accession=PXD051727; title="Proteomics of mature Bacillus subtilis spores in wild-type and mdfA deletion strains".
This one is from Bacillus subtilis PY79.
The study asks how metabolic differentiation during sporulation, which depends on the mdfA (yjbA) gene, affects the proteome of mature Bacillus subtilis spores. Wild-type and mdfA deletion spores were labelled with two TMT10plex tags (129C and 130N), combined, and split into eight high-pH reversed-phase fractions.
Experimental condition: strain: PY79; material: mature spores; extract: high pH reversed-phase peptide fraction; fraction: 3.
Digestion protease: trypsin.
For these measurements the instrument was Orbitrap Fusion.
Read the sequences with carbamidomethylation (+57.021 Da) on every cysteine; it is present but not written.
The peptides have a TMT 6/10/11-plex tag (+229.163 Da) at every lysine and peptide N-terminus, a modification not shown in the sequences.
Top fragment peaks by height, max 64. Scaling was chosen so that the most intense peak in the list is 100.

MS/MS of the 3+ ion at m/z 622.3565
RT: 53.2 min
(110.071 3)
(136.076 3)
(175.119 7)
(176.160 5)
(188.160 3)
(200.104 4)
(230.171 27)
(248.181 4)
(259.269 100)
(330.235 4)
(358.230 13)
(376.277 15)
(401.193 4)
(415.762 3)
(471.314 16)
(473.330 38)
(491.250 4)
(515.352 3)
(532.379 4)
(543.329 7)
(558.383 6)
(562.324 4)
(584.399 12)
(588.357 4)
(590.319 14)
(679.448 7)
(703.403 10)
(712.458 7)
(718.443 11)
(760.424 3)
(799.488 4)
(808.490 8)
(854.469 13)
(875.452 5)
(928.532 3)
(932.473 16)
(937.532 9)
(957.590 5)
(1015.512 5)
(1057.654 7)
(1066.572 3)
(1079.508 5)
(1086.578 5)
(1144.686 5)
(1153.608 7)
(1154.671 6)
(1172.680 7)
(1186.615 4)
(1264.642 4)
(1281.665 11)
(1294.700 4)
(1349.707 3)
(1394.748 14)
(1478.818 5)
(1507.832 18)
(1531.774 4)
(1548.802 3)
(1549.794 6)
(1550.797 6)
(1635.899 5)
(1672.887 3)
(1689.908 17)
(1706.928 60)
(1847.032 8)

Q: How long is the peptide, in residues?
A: It has 11 residues.

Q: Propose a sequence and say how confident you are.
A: QLIQSEEEFKR
P(correct): 0.99

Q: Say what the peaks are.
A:
| m/z | ion |
|---|---|
| 175.119 | y1 |
| 230.171 | whole tag |
| 330.235 | a1 |
| 358.230 | b1 |
| 471.314 | b2 |
| 515.352 | y2-NH3 |
| 532.379 | y2 |
| 584.399 | b3 |
| 679.448 | y3 |
| 712.458 | b4 |
| 799.488 | b5 |
| 808.490 | y4 |
| 928.532 | b6 |
| 937.532 | y5 |
| 1066.572 | y6 |
| 1153.608 | y7 |
| 1186.615 | b8 |
| 1264.642 | y8-NH3 |
| 1281.665 | y8 |
| 1394.748 | y9 |
| 1507.832 | y10 |

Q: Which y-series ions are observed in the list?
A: y1, y2, y3, y4, y5, y6, y7, y8, y9 and y10.